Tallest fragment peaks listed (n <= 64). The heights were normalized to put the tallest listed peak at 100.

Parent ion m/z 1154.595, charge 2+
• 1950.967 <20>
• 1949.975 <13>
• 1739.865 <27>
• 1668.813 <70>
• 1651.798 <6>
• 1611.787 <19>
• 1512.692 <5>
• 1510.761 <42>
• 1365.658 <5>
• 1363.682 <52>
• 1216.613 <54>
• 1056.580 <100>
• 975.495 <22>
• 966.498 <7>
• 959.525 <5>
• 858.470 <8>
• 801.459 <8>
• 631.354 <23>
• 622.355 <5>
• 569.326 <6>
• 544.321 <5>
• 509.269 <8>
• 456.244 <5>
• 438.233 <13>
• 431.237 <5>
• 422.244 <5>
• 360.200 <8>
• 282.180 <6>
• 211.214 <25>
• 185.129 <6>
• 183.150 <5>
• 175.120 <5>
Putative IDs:
1) ALSSPLAGTFFC[Carbamidomethyl]PTGGISLANAR (99%)
Modified residues: carbamidomethylation on C12
Molecular formula: C102H162N28O31S
Theoretical neutral mass: 2307.1682 Da
Matched intensity: 91%
Organism: Brucella abortus
Fragment ions: 175.120 [y(1)], 185.129 [b(2)], 282.180 [int PLA], 360.200 [y(3)], 431.237 [y(4)], 438.233 [b(5)-18], 456.244 [b(5)], 544.321 [y(5)], 569.326 [b(6)], 622.355 [b(7)-18], 631.354 [y(6)], 801.459 [y(8)], 858.470 [y(9)], 959.525 [y(10)], 966.498 [y(19)-18(2+)], 975.495 [y(19)(2+)], 1056.580 [y(11)], 1216.613 [y(12)], 1363.682 [y(13)], 1510.761 [y(14)], 1611.787 [y(15)], 1651.798 [y(16)-17], 1668.813 [y(16)], 1739.865 [y(17)], 1949.975 [y(19)], 1950.967 [y(19) isotope]

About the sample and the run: Organism of origin: Brucella abortus. Sample details: strain: 104-M; material: cells. The digesting enzyme was trypsin. MS instrument: Q Exactive.